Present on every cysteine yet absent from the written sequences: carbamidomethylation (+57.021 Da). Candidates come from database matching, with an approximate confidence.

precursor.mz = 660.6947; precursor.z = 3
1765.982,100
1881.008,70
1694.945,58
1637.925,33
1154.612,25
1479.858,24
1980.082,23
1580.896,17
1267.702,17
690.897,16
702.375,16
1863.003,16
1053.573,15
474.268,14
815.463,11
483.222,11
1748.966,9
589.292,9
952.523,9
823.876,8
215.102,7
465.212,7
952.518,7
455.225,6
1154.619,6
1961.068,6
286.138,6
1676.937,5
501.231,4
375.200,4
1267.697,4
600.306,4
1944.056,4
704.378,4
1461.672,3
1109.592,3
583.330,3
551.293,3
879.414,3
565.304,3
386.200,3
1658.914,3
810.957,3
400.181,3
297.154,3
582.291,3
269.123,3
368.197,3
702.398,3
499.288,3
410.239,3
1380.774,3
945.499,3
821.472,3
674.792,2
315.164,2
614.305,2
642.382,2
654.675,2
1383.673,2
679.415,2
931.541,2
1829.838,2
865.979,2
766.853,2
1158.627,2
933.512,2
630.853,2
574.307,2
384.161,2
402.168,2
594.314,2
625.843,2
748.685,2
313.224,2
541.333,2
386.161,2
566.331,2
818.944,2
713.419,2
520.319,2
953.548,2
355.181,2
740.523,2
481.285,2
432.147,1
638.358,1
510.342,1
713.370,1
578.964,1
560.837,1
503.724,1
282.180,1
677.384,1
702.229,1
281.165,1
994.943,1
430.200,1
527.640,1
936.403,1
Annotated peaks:
375.200  y3
474.268  y4
589.292  y5
702.375  y6
815.463  y7
952.523  y8
1053.573  y9
1154.619  y10
1267.702  y11
1380.774  y12
690.897  y12++
1479.858  y13
1580.896  y14
1637.925  y15
1694.945  y16
1765.982  y17
1881.008  y18
215.102  b2
286.138  b3
400.181  b5
501.231  b6
600.306  b7
1676.937  b17
625.843  y11-NH3++
810.957  y15-NH3++
1748.966  y17-NH3
1863.003  y18-H2O
483.222  b6-H2O
582.291  b7-H2O
574.307  b12-H2O++
630.853  b13-H2O++
1658.914  b17-H2O
1980.082  precursor
315.164  int. GGTV
Sequence: VDAGGTVILTTHILDVAER
Estimated confidence: 99%
Modified residues: none | Chemical formula: C86H146N24O29 | Monoisotopic mass: 1979.0688 Da | Precursor error: -3.3 ppm | Intensity explained: 74% | Bonds covered: 17 of 18 | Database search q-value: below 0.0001 | Organism: Caulobacter vibrioides | Measured neutral mass: 1979.062 Da | Order taken from the database: E18-R19

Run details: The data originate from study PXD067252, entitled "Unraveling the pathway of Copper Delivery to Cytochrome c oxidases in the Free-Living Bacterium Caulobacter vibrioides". The biological material was derived from Caulobacter vibrioides NA1000. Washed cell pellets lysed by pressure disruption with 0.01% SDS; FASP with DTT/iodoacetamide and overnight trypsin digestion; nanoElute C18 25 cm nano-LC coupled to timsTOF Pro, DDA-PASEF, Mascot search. Experimental condition: strain: NA1000; material: whole cells. Cleavage enzyme: trypsin. Source instrument: timsTOF Pro.